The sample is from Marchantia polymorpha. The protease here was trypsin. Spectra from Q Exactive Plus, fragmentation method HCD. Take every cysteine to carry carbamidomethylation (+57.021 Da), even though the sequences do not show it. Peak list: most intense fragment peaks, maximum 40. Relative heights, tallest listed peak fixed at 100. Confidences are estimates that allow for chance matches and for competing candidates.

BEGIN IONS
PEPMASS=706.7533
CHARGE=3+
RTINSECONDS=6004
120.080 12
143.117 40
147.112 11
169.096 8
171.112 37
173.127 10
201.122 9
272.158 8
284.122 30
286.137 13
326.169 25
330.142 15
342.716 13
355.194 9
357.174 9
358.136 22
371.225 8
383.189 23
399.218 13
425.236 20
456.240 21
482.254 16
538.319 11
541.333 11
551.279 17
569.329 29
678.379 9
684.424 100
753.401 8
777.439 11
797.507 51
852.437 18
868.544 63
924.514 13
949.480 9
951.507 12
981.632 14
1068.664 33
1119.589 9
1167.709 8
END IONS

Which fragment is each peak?
147.112 y1
684.424 y6
342.716 y6^2+
797.507 y7
868.544 y8
981.632 y9
1068.664 y10
171.112 b2
399.218 b4
456.240 b5
569.329 b6
852.437 b9
951.507 b10
1119.589 b12-H2O
143.117 a2
371.225 a4
541.333 a6
169.096 internal-PA
173.127 internal-SL-CO
201.122 internal-SL
272.158 internal-SLA
284.122 internal-PAD
286.137 internal-IDG
326.169 internal-PLD
383.189 internal-DGLP
425.236 internal-PLDV
482.254 internal-PADVV
538.319 internal-PLDVL

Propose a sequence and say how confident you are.
AVIDGLPADVVSLALPLDVLK
Reliability: secure, 99%
Could also be: none

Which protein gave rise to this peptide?
Sulfate ABC transporter substrate-binding protein (Mp_4g19280, A0AAF6BBJ3), residues 201 to 221.

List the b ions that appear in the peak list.
b2, b4, b5, b6, b9 and b10.

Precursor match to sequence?
The m/z calculates to 706.7522, so the error is +1.6 ppm.

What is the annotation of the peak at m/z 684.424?
Peak at m/z 684.424, assigned y6: the last 6 residues (PLDVLK), charge 1+.